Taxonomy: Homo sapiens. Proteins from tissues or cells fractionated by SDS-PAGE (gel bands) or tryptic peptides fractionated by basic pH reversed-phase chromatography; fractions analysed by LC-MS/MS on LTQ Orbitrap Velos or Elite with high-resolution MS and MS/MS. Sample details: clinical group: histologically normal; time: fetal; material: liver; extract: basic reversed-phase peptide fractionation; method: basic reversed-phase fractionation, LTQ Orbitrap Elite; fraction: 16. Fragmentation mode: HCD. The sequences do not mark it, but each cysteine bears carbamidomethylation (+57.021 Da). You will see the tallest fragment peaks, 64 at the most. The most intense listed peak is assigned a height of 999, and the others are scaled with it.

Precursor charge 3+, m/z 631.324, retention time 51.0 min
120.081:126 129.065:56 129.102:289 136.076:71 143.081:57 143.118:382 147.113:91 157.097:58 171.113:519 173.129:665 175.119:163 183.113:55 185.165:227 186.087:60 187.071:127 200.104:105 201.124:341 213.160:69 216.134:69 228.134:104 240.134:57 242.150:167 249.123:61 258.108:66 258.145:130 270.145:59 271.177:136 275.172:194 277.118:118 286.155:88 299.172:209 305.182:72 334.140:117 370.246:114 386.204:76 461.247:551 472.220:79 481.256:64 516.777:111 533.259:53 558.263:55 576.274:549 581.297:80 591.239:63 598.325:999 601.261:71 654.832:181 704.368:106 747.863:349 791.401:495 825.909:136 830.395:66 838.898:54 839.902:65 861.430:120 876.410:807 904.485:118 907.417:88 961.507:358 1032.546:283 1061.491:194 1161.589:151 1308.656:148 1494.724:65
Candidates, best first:
- VAAGVGEFEAGISKN[+0.9840]GQTR (99%)
Formula: C80H130N24O29
Intensity explained: 69%
Bonds covered: 14 of 18
Order not fixed by the main ion series: V1-A2, G6-E7, G16-T18
Marked peaks:
* 173.129 = int(IS-28)
* 461.247 = y4
* 576.274 = y5
* 171.113 = b2
* 791.401 = y7
* 143.118 = a2
* 961.507 = y9
* 747.863 = y14^2
* 201.124 = int(IS)
* 129.102 = int(GV-28)
* 1032.546 = y10
* 299.172 = b4
* 654.832 = y12^2
* 242.150 = b3
* 175.119 = y1
* 1161.589 = y11
* 1308.656 = y12
* 271.177 = a4
* 825.909 = y16^2
* 258.145 = int(GIS)
* 187.071 = int(GE)
* 120.081 = Imm-F
* 861.430 = y17^2
* 277.118 = int(EF)
* 904.485 = y8
* 334.140 = int(GEF)
* 516.777 = y10^2
* 704.368 = y6
* 200.104 = int(AAG)
* 228.134 = int(AGV)
* 581.297 = y11^2
* 216.134 = int(SK)
* 258.108 = int(EAG)
* 1494.724 = y14
* 481.256 = y9^2
* 249.123 = int(EF-28)
* 186.087 = int(GQ)
* 157.097 = int(GV)
* 143.081 = int(AA)
* 240.134 = int(GIS-18)
* 129.065 = int(AG)
* 183.113 = int(IS-18)
* 558.263 = y5-18